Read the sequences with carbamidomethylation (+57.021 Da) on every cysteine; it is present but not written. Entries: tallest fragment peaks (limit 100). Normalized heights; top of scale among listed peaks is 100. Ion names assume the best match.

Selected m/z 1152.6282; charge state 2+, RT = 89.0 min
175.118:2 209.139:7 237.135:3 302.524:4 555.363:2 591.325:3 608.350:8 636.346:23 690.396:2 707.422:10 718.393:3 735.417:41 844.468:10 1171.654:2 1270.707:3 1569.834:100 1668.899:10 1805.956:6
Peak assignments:
mz,ion
175.118,y1
555.363,y5
844.468,y8
1171.654,y11
1270.707,y12
1569.834,y15
1668.899,y16
1805.956,y17
636.346,b6
735.417,b7
718.393,b7-NH3
608.350,a6
707.422,a7
209.139,HV-CO internal
237.135,HV internal
First choice: GITNLHVPSDVIVDASMPALVR (confidence 0.90)
Modifications: none
Chemical formula: C101H170N28O31S
Matched intensity: 96%
Cleavages seen: 8 of 21
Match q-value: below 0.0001
Protein: Isocitrate dehydrogenase [NADP] (NS220_11860, A0A147EVQ0)
Position in protein: 335-356
Residues the ladder does not order: G1-L5, P8-D10, I12-D14, A15-M17, P18-V21

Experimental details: organism=Microbacterium sp. Sample details: strain: HG3. The protease used was trypsin. The mass spectrometer was Q Exactive HF.